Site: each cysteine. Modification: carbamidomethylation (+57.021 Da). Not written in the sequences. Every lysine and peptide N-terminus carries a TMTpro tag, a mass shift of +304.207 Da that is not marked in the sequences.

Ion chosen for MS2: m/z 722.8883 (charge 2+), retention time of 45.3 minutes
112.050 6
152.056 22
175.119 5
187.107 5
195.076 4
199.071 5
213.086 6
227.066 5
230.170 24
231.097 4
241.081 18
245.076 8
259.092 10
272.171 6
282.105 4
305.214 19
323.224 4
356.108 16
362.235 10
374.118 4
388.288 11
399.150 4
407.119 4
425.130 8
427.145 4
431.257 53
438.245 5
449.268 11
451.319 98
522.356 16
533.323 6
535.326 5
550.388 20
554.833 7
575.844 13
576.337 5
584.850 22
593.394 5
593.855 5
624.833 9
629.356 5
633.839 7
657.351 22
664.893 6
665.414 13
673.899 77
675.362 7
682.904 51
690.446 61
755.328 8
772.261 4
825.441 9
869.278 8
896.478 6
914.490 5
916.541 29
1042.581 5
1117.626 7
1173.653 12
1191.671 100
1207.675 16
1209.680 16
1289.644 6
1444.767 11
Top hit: GS[Phospho]PEPAAK, 0.99
Calculated monoisotopic mass: 1443.7620 Da; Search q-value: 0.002; Taxon: Mus musculus; Neutral mass: 1443.762 Da; Termini: one end was not made by the enzyme; Residues the ladder does not order: P3-E4
Peak assignments:
305.214  tag ion
362.235  b1
431.257  b2-H3PO4
451.319  y1
522.356  y2
593.394  y3
657.351  b4-H3PO4
673.899  p-H3PO4++
690.446  y4
755.328  b4
825.441  b6-H3PO4
896.478  b7-H3PO4
916.541  y6
1444.767  p

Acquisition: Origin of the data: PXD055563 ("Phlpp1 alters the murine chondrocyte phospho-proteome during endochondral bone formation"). Species sampled: Mus musculus. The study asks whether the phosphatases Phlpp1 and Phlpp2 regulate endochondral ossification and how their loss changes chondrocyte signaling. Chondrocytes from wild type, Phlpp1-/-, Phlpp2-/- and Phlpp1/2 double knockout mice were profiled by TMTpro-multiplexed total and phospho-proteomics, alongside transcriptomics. Sample conditions: material: chondrocytes; extract: phosphopeptide enriched (Fe-NTA); fraction: 03. The proteins underwent trypsin digestion. The spectra were recorded on Orbitrap Fusion Lumos.